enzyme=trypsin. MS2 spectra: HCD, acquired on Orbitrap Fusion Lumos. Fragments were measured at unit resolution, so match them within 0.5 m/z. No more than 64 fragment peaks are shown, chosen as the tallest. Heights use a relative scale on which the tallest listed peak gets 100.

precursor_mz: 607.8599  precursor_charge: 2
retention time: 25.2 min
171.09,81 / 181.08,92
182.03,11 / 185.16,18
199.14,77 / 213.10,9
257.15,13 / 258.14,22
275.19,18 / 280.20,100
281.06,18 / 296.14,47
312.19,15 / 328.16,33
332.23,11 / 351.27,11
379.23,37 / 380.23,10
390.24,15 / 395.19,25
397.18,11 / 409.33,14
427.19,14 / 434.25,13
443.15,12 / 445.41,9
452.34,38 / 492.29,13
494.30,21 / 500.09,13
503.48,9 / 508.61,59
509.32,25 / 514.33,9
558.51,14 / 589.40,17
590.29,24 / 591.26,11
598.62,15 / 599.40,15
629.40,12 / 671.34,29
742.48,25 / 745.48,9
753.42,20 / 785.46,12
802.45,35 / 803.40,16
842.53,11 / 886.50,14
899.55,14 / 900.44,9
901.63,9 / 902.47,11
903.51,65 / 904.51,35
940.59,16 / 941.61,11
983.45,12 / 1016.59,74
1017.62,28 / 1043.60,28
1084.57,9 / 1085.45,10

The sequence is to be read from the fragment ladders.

For the precursor at m/z 607.8599 in charge state 2+, the neutral mass is 1213.705 Da.

y series, C-terminal end first, starting from the mass of water plus a proton (19.018):
y2 275.19: +256.17 = maybe K/Q + K/Q
y3 390.24: +115.05 = D
y? 745.48: +355.24 = a gap of unknown composition
y? 802.45: +56.97 = G
y? 903.51: +101.06 = T
y? 1016.59: +113.08 = L/I
Interval from the last y ion to the full peptide (MH+): 198.12 = perhaps P + T, or V + V (order unknown)

The b series is read from the N-terminus and starts from a proton (1.007):
b2 199.14: +198.13 = perhaps P + T, or V + V (order unknown)
b3 312.19: +113.05 = L/I
b? 940.59: +628.40 = a gap of unknown composition
How far from the last b ion to MH+ minus water? 256.11 = maybe K/Q + K/Q

What the steps support is [gap 198.13]LTG[gap 355.24]D[gap 256.17]; they leave the rest open. Each L may be isoleucine.

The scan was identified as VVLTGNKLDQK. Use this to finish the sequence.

198.13 Da is VV, whose residues add up to 198.137.
355.24 Da is NKL, whose residues add up to 355.222.
256.17 Da is QK, whose residues add up to 256.154.
Peptide mass: 1213.703 Da (calculated).

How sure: 0.99
Ions assigned: {"y2 +QK": 275.19, "y3 +D": 390.24, "y6 +NKL": 745.48, "y7 +G": 802.45, "y8 +T": 903.51, "y9 +L": 1016.59, "y9 2+": 508.61, "y10 2+ +V": 558.51, "b2 +VV": 199.14, "b3 +L": 312.19, "b9": 940.59, "y2-H2O": 257.15, "y2-NH3": 258.14, "y7-NH3": 785.46, "y8-NH3": 886.50, "b2-H2O": 181.08, "b4-H2O": 395.19, "a2": 171.09, "y8 2+ or b5-H2O": 452.34, "y7 13C": 803.40, "y8 13C": 904.51, "b9 13C": 941.61, "y9 13C": 1017.62}